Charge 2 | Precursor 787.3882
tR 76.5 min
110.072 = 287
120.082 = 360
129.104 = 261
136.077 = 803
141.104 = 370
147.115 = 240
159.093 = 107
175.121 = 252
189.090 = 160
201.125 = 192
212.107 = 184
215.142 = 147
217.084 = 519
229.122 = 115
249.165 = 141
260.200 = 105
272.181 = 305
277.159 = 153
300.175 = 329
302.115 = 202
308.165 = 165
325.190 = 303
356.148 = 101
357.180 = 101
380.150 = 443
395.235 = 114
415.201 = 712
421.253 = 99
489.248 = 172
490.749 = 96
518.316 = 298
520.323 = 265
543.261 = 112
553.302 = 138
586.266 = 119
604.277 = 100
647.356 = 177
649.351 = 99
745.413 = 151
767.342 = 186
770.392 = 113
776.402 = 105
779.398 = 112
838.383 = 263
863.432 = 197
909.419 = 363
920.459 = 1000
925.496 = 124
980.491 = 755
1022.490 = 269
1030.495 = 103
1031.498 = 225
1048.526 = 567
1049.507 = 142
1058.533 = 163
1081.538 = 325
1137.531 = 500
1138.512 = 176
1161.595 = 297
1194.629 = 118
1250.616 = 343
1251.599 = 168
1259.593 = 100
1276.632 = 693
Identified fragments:
Y immonium 136.08
y8 980.49
b2 217.08
b3 380.15
F immonium 120.08
y9 1081.54
y1-H2O 129.10
y1 147.12
a2 189.09
y2-NH3 277.16
internal-PEEMV 586.27
y10 1194.63
y3 395.24
internal-PEE 356.15
y8(2+) 490.75
Likeliest peptide: SEYLTPEEMVTFK
Chance of being right: 99%
PTMs: none
Molecular formula: C71H108N14O24S
Monoisotopic mass: 1572.7382 Da
Precursor mass error: +15.0 ppm
Matched intensity: 28%
Cleavages seen: 6 of 12
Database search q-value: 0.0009
Source protein: U4/U6.U5 tri-snRNP-associated protein 1 (SART1, O43290)
Observed mass: 1572.762 Da
Termini: one end was not made by the enzyme
Order not shown by the fragments: S1-E2, P6-V10, T11-F12

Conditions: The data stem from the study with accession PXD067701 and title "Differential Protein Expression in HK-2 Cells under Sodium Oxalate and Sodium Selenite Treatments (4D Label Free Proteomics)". This sample is of Homo sapiens origin. Sample details: strain: HK-2; material: cells. The proteins underwent trypsin digestion. Which instrument and fragmentation? Q Exactive and HCD.